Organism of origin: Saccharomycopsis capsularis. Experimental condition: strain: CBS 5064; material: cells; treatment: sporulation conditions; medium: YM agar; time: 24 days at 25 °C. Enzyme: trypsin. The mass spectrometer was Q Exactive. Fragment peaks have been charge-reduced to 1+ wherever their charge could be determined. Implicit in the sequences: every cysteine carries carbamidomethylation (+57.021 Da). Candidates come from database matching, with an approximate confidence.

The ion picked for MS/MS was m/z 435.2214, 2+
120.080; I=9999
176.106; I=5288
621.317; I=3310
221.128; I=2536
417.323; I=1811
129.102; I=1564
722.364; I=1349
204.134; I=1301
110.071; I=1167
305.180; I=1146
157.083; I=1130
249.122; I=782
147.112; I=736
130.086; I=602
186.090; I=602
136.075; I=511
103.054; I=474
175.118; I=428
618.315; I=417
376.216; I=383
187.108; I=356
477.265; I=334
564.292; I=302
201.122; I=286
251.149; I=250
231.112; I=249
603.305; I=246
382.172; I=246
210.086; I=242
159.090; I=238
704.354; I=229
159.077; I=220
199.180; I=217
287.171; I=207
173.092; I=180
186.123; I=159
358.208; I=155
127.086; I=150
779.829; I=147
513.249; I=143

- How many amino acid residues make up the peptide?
  9 residues long.

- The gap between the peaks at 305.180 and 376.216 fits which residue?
  The separation is 71.036, consistent with alanine (A) at residue mass 71.037.

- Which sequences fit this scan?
  FTGSTATGK (0.99)

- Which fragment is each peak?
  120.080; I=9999 [imm(F)]
176.106; I=5288 [?]
621.317; I=3310 [y7]
221.128; I=2536 [a2]
417.323; I=1811 [?]
129.102; I=1564 [y1-H2O]
722.364; I=1349 [y8]
204.134; I=1301 [y2]
110.071; I=1167 [?]
305.180; I=1146 [y3]
157.083; I=1130 [?]
249.122; I=782 [b2]
147.112; I=736 [y1]
130.086; I=602 [y1-NH3]
186.090; I=602 [?]
136.075; I=511 [?]
103.054; I=474 [?]
175.118; I=428 [?]
618.315; I=417 [?]
376.216; I=383 [y4]
187.108; I=356 [y2-NH3]
477.265; I=334 [y5]
564.292; I=302 [y6]
201.122; I=286 [?]
251.149; I=250 [?]
231.112; I=249 [b2-H2O]
603.305; I=246 [y7-H2O]
382.172; I=246 [?]
210.086; I=242 [?]
159.090; I=238 [?]
704.354; I=229 [y8-H2O]
159.077; I=220 [internal TG]
199.180; I=217 [?]
287.171; I=207 [y3-H2O]
173.092; I=180 [internal TA]
186.123; I=159 [y2-H2O]
358.208; I=155 [y4-H2O]
127.086; I=150 [?]
779.829; I=147 [?]
513.249; I=143 [?]

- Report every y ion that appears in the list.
  y1, y2, y3, y4, y5, y6, y7 and y8.

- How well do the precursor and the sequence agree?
  Compared with the calculated m/z (435.2218), the error amounts to -0.9 ppm.